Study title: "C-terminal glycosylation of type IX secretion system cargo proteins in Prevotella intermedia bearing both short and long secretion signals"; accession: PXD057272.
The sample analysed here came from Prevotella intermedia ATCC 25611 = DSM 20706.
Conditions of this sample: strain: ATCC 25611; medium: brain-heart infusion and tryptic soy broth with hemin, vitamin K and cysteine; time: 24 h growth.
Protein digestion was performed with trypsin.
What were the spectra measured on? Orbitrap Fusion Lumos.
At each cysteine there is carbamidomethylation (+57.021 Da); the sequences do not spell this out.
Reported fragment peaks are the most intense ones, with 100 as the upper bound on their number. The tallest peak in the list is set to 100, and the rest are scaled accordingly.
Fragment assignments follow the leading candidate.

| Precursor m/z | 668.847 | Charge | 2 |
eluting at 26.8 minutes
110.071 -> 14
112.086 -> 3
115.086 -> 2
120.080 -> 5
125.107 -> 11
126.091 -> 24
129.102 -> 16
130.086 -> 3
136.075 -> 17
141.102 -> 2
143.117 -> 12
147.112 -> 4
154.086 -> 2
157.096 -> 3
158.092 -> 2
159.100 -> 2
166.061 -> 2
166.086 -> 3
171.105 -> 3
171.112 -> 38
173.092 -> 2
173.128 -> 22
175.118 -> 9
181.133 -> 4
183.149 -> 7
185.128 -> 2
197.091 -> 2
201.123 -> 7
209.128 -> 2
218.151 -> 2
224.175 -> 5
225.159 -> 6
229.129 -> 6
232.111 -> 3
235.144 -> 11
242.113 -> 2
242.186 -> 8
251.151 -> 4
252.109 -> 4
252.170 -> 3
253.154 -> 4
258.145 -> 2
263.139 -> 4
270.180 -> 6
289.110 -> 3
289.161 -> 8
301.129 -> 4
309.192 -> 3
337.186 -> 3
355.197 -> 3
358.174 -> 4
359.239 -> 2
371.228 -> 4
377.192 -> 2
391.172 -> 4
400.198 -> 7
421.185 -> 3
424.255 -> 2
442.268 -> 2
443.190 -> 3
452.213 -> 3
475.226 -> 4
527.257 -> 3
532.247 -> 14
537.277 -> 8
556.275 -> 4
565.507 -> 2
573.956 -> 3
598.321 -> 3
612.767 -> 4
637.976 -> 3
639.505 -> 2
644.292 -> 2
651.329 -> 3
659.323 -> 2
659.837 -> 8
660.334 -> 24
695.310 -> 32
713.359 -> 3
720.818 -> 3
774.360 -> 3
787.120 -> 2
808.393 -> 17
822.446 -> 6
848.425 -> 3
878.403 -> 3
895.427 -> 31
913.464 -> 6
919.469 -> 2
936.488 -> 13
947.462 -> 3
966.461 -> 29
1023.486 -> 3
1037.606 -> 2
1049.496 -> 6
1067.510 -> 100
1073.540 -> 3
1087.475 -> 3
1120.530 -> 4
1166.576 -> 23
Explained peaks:
y1+ +R	175.118
y2+ +N	289.161
y4+ +GE	475.226
y5+ +G	532.247
y6+ +Y	695.310
y7+ +I	808.393
y8+ +S	895.427
y9+ +A	966.461
y10+ +T	1067.510
y11+ +V	1166.576
b1+ +(ac)-K	171.112
b2+ +V	270.180
b3+ +T	371.228
b4+ +A	442.268
y1-NH3+	158.092
y8-NH3+	878.403
y10-H2O+	1049.496
b2-H2O+	252.170
b2-NH3+	253.154
b4-H2O+	424.255
a1+	143.117
a2+	242.186
parent-H2O++	659.837
parent-NH3++	660.334
internal TA	173.092
internal VT-CO	173.128
internal VT	201.123
immonium R-NH3	112.086
immonium Y	136.075
Hits:
1) (ac)-KVTASIYGGENR, probability 90%
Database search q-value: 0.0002 | Protein's organism: Prevotella intermedia | Order not fixed by the main ion series: G9-E10